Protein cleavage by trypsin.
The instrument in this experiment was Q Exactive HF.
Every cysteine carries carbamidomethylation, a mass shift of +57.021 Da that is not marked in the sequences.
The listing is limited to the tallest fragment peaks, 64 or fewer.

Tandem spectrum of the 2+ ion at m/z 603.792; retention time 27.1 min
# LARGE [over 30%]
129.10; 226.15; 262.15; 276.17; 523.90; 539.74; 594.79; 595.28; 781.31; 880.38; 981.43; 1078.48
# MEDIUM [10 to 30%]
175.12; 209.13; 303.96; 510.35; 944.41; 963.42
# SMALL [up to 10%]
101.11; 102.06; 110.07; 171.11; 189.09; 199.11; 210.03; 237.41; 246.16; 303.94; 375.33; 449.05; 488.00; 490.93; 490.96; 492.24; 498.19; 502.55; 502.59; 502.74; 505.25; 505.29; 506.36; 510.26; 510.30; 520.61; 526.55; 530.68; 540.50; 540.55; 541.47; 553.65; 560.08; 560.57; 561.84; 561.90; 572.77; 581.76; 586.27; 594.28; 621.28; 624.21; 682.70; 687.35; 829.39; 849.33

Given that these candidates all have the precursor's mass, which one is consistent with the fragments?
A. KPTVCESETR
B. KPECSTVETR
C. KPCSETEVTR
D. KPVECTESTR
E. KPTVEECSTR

Which one? A, KPTVCESETR. Tally of matched b and y ions: 10 for A, 6 for B, 6 for C, 7 for D and 8 for E.

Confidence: 0.99
Interpreted peaks:
- 175.12: y1
- 276.17: y2
- 492.24: y4
- 621.28: y5
- 781.31: y6
- 880.38: y7
- 981.43: y8
- 1078.48: y9
- 539.74: y9^2
- 226.15: b2
- 963.42: y8-18
- 209.13: b2-17
- 101.11: a1
- 594.79: precursor-18^2
- 595.28: precursor-17^2
- 171.11: internal PT-28
- 199.11: internal PT
- 102.06: immonium E